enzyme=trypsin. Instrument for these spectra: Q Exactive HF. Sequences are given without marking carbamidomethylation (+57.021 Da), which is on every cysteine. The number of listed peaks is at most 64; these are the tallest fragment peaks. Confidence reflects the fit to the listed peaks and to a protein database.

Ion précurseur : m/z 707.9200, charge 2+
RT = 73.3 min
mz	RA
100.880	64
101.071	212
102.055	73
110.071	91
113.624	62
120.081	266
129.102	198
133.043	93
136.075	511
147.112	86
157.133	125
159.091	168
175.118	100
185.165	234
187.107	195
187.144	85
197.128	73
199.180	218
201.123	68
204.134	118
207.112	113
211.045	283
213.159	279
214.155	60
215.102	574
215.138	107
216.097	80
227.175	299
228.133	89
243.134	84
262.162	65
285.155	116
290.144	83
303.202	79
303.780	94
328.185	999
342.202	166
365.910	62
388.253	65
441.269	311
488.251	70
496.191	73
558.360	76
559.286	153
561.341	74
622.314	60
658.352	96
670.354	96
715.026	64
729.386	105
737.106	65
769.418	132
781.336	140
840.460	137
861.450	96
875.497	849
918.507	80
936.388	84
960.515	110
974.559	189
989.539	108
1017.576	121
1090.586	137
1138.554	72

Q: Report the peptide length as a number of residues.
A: It has 14 residues.

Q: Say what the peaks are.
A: y1 = 147.112, y4 = 388.253, y6 = 558.360, y9 = 875.497, y10 = 974.559, b2 = 215.102, b3 = 328.185, b4 = 441.269, y1-H2O = 129.102, y2-NH3 = 201.123, a2 = 187.107, internal-PGYGL = 488.251, internal-PGYGLA = 559.286, Y immonium = 136.075

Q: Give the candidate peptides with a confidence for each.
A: DVIIVPGYGLAVAK
Confidence: 99%